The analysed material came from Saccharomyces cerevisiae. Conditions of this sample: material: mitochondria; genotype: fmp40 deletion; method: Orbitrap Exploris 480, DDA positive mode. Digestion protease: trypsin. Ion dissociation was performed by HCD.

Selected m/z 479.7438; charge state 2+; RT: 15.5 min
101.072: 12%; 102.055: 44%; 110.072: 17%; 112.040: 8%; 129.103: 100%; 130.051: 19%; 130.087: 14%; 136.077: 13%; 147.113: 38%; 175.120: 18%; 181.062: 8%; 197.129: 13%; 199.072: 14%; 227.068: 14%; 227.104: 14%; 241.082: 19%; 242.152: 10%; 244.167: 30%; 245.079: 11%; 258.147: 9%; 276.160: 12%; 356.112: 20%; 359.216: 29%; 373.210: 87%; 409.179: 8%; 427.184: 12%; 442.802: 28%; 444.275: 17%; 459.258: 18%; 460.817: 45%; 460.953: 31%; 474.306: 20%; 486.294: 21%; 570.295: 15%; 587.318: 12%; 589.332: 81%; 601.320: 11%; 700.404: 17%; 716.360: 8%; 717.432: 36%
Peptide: EDEVIPEK
Certainty: 0.99
Modified residues: none; Monoisotopic mass: 957.4655 Da; Error: +7.9 ppm; Bond coverage: 5 of 7; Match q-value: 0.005; Protein match: Mitochondrial nuclease (NUC1, P08466); Residues: 114-121; Precursor neutral mass: 957.473 Da; Order taken from the database: E1-D2, E3-V4
Ion assignments:
102.055  a(1)
129.103  y(1)-H2O
130.087  y(1)-NH3
147.113  y(1)
227.068  b(2)-H2O
245.079  b(2)
258.147  y(2)-H2O
276.160  y(2)
356.112  b(3)-H2O
373.210  y(3)
486.294  y(4)